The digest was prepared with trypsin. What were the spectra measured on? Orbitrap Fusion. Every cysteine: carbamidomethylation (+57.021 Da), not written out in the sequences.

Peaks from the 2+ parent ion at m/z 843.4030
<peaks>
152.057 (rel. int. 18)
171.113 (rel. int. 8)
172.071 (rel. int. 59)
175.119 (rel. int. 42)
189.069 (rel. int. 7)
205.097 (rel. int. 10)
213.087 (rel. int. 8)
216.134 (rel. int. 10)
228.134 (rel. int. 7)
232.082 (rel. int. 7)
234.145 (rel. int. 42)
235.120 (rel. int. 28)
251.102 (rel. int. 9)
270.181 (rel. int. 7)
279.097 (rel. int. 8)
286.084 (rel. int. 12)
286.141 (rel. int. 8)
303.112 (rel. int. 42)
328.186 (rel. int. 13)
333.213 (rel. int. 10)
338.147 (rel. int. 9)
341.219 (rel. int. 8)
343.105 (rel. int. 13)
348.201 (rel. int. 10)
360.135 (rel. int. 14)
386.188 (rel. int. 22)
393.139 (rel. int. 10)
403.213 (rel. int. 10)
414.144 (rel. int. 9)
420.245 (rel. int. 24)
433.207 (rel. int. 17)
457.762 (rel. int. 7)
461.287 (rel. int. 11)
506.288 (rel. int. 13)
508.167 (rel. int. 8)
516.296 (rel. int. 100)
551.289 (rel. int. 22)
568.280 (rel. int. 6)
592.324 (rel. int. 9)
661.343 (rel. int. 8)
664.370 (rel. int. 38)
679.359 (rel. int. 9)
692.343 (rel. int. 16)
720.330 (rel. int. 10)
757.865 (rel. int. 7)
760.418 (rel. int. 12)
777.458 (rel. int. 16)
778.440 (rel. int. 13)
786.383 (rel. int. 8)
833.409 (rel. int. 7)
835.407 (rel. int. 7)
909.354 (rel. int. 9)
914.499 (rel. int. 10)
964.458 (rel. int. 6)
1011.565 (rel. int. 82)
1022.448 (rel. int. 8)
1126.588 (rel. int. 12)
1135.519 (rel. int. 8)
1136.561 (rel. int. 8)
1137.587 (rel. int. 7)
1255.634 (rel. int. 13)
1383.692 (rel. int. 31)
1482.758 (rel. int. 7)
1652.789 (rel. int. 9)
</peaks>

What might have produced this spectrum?
NGMGAEDPHILMSVSK, probability 0.99

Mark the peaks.
  234.145 y2 +SK
  333.213 y3 +V
  420.245 y4 +S
  551.289 y5 +M
  664.370 y6 +L
  777.458 y7 +I
  457.762 y8++ +H
  1011.565 y9 +P
  506.288 y9++
  1126.588 y10 +D
  1255.634 y11 +E
  1383.692 y13 +GA
  692.343 y13++
  757.865 y14++ +M
  786.383 y15++ +G
  172.071 b2 +NG
  303.112 b3 +M
  360.135 b4 +G
  909.354 b9
  1022.448 b10 +I
  1135.519 b11 +L
  216.134 y2-H2O
  403.213 y4-NH3
  760.418 y7-NH3
  286.084 b3-NH3
  343.105 b4-NH3
  414.144 b5-NH3
  189.069 int(GM)
  213.087 int(DP)
  235.120 int(PH)
  348.201 int(PHI)
  461.287 int(PHIL)
  592.324 int(PHILM)
  679.359 int(PHILMS)

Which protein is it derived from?
Beta-lactamase, putative (SPO3636, Q5LMC8, Ruegeria pomeroyi), residues 91 to 106.